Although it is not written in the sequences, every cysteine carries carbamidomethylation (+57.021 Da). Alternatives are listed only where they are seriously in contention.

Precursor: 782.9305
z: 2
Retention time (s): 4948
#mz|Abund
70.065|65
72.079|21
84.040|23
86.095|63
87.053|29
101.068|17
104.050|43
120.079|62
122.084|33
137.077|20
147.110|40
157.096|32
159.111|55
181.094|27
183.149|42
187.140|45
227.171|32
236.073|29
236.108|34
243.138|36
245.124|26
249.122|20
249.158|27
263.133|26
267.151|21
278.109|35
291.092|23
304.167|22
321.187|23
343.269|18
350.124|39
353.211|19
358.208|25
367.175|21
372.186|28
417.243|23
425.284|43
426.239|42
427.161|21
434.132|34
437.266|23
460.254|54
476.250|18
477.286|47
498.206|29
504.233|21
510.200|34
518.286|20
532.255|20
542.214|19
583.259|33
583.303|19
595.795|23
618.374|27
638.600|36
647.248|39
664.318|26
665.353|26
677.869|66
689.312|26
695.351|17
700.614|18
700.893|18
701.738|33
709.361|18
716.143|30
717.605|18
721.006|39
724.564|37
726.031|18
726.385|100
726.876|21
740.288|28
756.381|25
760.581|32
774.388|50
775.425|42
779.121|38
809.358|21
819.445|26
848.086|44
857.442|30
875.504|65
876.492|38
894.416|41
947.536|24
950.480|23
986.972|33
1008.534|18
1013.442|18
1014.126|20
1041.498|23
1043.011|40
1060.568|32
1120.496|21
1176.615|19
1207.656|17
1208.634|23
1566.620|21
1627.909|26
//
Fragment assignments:
  147.110 y1 +K
  665.353 y5
  875.504 y7 +PI
  1060.568 y9 +NA
  1207.656 y10 +F
  677.869 y11²⁺ +F
  726.385 y12²⁺ +P
  358.208 b3 +IPF
  1176.615 b10
  372.186 y3-NH3
  183.149 a2
  70.065 immonium P
  86.095 immonium L/I
  120.079 immonium F
Proposed peptides:
  IPFFNAPIYLQNK (0.99)
Modifications: none
Molecular formula: C77H113N17O18
Calculated monoisotopic mass: 1563.8449 Da
Precursor error: +1.0 ppm
Protein: H/ACA ribonucleoprotein complex subunit (L484_014748, W9QEL9)

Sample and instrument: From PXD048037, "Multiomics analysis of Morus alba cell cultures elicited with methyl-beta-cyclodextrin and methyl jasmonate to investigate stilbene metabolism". Sample from Morus alba. Sample details: material: suspension culture cells; extract: total protein, phenol extraction, tryptic digest; time: 72 h. Proteins were cut into peptides with trypsin. The fragmentation method was CID, and the measurements were made on 6550 iFunnel Q-TOF LC/MS.